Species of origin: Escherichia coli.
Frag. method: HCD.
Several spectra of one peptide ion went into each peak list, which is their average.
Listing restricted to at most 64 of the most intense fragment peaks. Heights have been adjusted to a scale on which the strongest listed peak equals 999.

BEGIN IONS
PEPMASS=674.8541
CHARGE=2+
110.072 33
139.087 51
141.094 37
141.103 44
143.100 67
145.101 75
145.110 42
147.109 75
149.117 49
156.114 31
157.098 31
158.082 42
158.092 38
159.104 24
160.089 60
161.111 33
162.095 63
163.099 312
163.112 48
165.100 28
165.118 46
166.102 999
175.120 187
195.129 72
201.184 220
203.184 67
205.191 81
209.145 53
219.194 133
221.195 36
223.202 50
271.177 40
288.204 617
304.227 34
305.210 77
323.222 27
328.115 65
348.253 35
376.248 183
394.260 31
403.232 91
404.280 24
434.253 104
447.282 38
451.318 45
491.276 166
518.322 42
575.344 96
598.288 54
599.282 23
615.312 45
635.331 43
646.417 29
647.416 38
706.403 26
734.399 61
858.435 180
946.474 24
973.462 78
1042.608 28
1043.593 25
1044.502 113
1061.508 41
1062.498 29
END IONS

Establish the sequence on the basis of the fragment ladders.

Precursor record: m/z 674.8541 | charge 2+ | neutral mass 1347.694 Da.

Series: y; read from: C-terminus; start: water plus a proton (19.018):
y1 175.120: +156.102 = R
y2 288.204: +113.084 = L/I
y3 403.232: +115.028 = D
y5 615.312: +212.080 = a gap that fits D + P (order open)
y(n) 858.435: +243.123 = a gap that fits R + S (order open)
y(n) 973.462: +115.027 = a mass that would fit D
From the last y ion to the intact peptide (MH+): 375.24 = A with the terminal +304.21

Start at 1.007 (a proton) and follow the b series from the N-terminus:
b1 376.248: +375.241 = A with the terminal +304.21
b2 491.276: +115.028 = a mass that would fit D
b4 635.331: +144.055 = a gap that fits G + S (order open)
b5 734.399: +99.068 = V
b7 946.474: +212.075 = a gap that fits D + P (order open)
b8 1061.508: +115.034 = D
Subtract the last b ion from the whole peptide (MH+, less water): 269.18 = a gap that fits L/I + R (order open)

Combined: [+304.2054]-A<gap 115.028><gap 144.055>V<gap 212.075>DLR. These steps give only the mass of each gap. Each L may be isoleucine.

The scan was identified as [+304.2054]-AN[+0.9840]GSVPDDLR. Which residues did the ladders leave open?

N[+0.9840] accounts for the 115.028 gap (calc. 115.027).
GS accounts for the 144.055 gap (calc. 144.053).
PD accounts for the 212.075 gap (calc. 212.080).
Calculated mass 1347.694 Da; observed 1347.694 Da.

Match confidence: very high, 99%
Peak annotations:
158.092,y1-NH3
175.120,y1
271.177,y2-NH3
288.204,y2
305.210,cleaved tag
328.115,internal PDD
348.253,a1
376.248,b1
403.232,y3
491.276,b2
598.288,y5-NH3
599.282,y5-NH3 M+1
615.312,y5
635.331,b4
706.403,a5
734.399,b5
858.435,y8
946.474,b7
973.462,y9
1061.508,b8
1062.498,b8 M+1